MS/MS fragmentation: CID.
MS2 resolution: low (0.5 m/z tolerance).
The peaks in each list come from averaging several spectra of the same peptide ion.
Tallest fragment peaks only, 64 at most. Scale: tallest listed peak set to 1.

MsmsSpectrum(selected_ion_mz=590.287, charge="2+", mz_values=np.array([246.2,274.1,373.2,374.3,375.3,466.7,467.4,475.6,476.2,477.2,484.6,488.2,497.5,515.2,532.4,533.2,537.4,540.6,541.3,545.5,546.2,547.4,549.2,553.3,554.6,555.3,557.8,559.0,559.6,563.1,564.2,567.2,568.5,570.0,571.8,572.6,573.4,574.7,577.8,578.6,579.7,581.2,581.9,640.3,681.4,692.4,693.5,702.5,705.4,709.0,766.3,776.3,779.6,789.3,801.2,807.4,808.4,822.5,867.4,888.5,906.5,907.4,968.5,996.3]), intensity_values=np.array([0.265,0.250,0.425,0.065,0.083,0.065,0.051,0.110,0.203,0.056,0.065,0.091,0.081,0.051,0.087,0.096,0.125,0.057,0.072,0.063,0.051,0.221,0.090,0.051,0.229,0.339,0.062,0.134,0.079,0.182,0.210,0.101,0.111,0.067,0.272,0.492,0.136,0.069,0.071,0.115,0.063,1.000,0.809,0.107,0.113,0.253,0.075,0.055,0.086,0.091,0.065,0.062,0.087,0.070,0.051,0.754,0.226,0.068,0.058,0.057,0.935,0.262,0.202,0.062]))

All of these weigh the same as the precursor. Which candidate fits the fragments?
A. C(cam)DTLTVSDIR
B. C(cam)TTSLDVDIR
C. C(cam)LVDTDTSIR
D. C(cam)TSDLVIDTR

C; C(cam)LVDTDTSIR.

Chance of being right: 0.99
Labelled peaks: a2 246.2 | b2 274.1 | b3 373.2 | b3 isotope 374.3 | y3 375.3 | y4 476.2 | y4 isotope 477.2 | b4 488.2 | p-H2O(2+) 581.2 | y6 692.4 | y6 isotope 693.5 | y7-H2O 789.3 | y7 807.4 | y7 isotope 808.4 | y8-H2O 888.5 | y8 906.5 | y8 isotope 907.4